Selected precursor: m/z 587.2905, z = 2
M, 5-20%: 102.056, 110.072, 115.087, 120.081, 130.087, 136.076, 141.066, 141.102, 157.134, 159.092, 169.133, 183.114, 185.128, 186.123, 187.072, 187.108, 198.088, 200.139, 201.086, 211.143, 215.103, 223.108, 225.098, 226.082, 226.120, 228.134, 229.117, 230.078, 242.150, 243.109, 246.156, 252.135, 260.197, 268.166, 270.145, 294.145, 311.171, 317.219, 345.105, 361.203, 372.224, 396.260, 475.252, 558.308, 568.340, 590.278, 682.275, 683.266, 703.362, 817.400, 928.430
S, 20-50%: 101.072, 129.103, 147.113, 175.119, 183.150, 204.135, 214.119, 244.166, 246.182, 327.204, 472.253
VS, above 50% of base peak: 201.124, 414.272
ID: DIQNIDNDVK
Probability: 0.99
Competing matches: none
Mods: none | Explained intensity: 32% | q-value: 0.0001 | Protein: V-type proton ATPase subunit C (vma-5, Q7S202) | Location: 129-138 | Organism: Neurospora crassa | Order not fixed by the main ion series: D1-I2
Peaks accounted for: 101.072 = Imm-Q; 129.103 = y1-H2O; 130.087 = y1-NH3; 147.113 = y1; 201.124 = a2; 229.117 = b2; 246.182 = y2; 345.105 = internal DND; 361.203 = y3; 475.252 = y4; 590.278 = y5; 703.362 = y6; 817.400 = y7; 928.430 = y8-NH3

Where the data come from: Organism: Neurospora crassa. Mycelia lysed, reduced, alkylated, trypsin digested, C18 desalted; 200 µg peptides enriched for phosphopeptides by Fe3+-NTA IMAC; label-free LC-MS/MS on Q Exactive (HF) for global and phospho-proteome. Experimental condition: strain: FGSC 2489; genotype: wild type; medium: Vogel's salts, pre-grown on 2% sucrose; treatment: D-xylose; dose: 2 mM; time: 2 minute. Protease used: trypsin.